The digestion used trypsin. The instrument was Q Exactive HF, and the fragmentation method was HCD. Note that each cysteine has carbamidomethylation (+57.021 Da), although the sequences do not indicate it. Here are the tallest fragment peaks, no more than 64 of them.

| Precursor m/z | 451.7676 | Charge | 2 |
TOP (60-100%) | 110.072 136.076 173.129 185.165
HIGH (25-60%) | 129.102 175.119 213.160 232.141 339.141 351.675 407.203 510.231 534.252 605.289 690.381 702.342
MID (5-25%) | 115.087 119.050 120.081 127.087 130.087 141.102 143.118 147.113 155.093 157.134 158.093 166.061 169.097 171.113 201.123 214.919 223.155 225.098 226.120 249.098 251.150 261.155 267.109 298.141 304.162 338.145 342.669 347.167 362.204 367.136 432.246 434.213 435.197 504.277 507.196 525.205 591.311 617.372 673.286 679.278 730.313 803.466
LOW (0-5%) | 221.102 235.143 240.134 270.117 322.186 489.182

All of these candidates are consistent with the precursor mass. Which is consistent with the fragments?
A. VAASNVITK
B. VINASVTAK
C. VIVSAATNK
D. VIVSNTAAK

Option: C; peptide: VIVSAATNK.

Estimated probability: 99%
Assignments: {"129.102": "y1-H2O", "130.087": "y1-NH3", "147.113": "y1", "185.165": "a2", "213.160": "b2", "261.155": "y2", "362.204": "y3", "504.277": "y5", "591.311": "y6", "690.381": "y7", "803.466": "y8"}